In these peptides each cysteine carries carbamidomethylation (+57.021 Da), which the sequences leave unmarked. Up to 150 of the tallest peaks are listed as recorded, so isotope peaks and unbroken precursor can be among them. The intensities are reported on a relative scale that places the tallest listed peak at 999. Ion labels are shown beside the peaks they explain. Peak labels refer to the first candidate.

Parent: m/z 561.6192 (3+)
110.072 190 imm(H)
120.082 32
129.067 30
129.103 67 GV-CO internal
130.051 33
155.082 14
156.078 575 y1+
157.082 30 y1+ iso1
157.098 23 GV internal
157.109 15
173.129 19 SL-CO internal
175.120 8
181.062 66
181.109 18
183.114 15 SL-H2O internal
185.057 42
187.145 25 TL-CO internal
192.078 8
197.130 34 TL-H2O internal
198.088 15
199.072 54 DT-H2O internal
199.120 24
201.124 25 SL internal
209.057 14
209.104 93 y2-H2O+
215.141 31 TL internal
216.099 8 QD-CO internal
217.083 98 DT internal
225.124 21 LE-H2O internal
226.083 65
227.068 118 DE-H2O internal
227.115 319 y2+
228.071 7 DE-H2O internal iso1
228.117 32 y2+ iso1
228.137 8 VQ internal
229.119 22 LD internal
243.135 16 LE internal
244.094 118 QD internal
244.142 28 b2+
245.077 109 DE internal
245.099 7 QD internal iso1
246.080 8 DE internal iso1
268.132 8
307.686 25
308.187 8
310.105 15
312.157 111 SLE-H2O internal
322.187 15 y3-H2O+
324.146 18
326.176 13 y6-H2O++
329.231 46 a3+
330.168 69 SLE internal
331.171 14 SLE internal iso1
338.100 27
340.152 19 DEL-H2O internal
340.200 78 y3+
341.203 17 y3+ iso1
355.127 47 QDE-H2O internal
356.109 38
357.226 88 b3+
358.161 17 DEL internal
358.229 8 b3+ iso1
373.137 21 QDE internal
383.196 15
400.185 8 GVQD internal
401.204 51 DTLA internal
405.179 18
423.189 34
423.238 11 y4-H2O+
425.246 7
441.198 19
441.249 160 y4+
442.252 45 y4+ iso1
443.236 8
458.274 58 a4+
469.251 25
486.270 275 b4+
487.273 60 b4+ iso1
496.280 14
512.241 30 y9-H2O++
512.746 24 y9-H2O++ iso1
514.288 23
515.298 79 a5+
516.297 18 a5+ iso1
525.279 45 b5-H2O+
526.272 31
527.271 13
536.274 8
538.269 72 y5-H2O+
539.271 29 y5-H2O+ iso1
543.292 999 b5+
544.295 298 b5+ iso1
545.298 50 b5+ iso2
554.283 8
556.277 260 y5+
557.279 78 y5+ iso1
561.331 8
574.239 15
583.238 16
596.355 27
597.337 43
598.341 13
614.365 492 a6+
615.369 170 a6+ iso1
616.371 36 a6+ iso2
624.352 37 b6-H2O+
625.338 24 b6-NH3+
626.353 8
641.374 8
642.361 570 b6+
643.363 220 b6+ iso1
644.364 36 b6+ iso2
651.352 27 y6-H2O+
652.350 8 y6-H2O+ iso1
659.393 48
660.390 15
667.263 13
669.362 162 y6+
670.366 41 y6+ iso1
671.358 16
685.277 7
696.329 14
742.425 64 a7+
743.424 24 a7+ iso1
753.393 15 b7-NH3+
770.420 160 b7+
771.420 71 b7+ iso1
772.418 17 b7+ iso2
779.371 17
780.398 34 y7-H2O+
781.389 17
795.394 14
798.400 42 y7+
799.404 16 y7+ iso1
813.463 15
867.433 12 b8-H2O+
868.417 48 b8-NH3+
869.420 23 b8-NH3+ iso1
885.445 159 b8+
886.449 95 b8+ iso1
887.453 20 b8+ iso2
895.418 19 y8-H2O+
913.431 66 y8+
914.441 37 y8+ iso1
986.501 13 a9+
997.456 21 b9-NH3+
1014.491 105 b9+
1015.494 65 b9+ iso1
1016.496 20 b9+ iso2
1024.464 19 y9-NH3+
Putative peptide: RSLEGVQDELDTLAH (firm)
Modified residues: none | Molecular formula: C70H115N21O27 | Theoretical neutral mass: 1681.8271 Da | Mass error: +5.1 ppm | Bond coverage: 13 of 14 | From protein: Tyrosine 3-monooxygenase (TH, P07101) | Protein's organism: Homo sapiens | Neutral mass: 1681.836 Da

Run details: The origin of the sample is Homo sapiens. Fragmentation by HCD.